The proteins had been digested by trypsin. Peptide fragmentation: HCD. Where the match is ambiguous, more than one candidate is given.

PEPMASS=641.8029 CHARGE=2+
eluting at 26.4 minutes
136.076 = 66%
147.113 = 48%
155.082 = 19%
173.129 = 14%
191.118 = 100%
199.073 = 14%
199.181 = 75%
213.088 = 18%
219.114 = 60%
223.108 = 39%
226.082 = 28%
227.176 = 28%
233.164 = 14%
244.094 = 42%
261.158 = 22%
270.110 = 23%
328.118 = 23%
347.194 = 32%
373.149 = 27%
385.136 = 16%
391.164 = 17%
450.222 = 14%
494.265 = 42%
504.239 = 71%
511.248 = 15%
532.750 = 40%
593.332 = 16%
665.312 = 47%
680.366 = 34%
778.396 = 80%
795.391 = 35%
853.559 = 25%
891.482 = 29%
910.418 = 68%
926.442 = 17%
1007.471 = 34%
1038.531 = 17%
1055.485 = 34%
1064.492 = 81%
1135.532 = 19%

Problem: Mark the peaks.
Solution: 147.11 [y1 +K]; 347.19 [y3 +AE]; 494.27 [y4 +F]; 593.33 [y5 +V]; 680.37 [y6 +S]; 795.39 [y7 +D]; 910.42 [y8 +D]; 1007.47 [y9 +P]; 504.24 [y9++]; 1064.49 [y10 +G]; 532.75 [y10++]; 1135.53 [y11 +A]; 219.11 [b2 +FA]; 191.12 [a2]; 155.08 [int. GP]; 213.09 [int. PD]; 270.11 [int. GPD]; 385.14 [int. GPDD]

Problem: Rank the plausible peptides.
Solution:
1. FAGPDDSVFAEK | almost certain, 99%

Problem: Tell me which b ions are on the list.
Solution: b2.